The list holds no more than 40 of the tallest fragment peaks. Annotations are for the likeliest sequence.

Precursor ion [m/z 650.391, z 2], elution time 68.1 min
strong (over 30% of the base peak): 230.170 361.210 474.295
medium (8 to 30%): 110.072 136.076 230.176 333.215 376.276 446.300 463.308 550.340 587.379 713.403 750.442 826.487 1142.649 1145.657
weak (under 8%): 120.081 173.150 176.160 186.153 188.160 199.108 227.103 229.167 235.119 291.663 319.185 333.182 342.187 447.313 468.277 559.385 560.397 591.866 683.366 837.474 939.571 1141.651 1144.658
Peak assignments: 376.276 is y1+ | 463.308 is y2+ | 550.340 is y3+ | 713.403 is y4+ | 826.487 is y5+ | 939.571 is y6+ | 361.210 is b1+ | 474.295 is b2+ | 587.379 is b3+ | 750.442 is b4+ | 837.474 is b5+ | 333.215 is a1+ | 446.300 is a2+ | 559.385 is a3+ | 136.076 is immonium Y | 230.170 is whole tag
Ranked matches: {"(tmt)-MLIYSSK(tmt)": "50%", "(tmt)-MLLYSSK(tmt)": "50%"}
I/L variants: identical fragment masses.
Neutral mass: 1298.767 Da

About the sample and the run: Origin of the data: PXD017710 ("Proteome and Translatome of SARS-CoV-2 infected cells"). In terms of species, the sample is from Homo sapiens. The digesting enzyme was trypsin. Measured on Q Exactive HF (HCD).